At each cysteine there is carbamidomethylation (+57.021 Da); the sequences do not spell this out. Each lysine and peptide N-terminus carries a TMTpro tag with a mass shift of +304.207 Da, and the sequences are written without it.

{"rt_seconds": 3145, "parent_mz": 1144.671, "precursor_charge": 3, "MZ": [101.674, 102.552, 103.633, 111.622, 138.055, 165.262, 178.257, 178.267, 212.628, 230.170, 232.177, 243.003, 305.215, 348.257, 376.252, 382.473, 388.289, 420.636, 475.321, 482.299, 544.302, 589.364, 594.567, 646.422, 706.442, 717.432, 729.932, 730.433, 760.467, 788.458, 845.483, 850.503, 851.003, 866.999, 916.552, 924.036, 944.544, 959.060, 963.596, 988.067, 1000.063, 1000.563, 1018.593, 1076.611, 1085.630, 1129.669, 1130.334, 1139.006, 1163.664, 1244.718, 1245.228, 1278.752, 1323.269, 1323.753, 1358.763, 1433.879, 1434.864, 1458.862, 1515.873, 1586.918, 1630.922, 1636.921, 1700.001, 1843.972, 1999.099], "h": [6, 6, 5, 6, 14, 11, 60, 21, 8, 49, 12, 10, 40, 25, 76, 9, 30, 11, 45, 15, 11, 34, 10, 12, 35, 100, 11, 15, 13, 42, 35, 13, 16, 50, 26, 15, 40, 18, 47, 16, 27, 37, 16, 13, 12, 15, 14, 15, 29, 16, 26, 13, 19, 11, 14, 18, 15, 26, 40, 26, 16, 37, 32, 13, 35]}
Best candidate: AVNQAGVGKPSDLAGPVVAETRPGTK
Chance of being right: 0.99
Alternative assignments: none
Modified residues: only the fixed ones; Chemical formula: C132[13C]21H258N36[15N]6O45; Explained intensity: 68%; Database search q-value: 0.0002; Protein's organism: Mus musculus; Observed mass: 3430.991 Da; Residues the ladder does not order: G8-K9, P10-D12, P16-V17, A19-E20, T21-R22, P23-K26
Assigned peaks: intact tag = 305.215, a1 = 348.257, b1 = 376.252, b2 = 475.321, y6^2 = 482.299, b3 = 589.364, internal-GVGK = 646.422, y4 = 706.442, b4 = 717.432, y11^2 = 729.932, y11^2 13C = 730.433, a5 = 760.467, b5 = 788.458, b6 = 845.483, y14^2 = 850.503, y14^2 13C = 851.003, b12^2 = 866.999, a7 = 916.552, b7 = 944.544, b14^2 = 959.060, y6 = 963.596, y17^2 = 1000.063, y17^2 13C = 1000.563, b17-18^2 = 1076.611, b17^2 = 1085.630, prec-17^3 = 1139.006, y8 = 1163.664, y19^2 = 1244.718, y19^2 13C = 1245.228, b9 = 1433.879, y11 = 1458.862, y12 = 1515.873, y13 = 1586.918, y14 = 1700.001, y17 = 1999.099

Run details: Biological source: Mus musculus. Sample details: material: heart. The digest was prepared with trypsin. Instrument and fragmentation method: Orbitrap Fusion Lumos, HCD.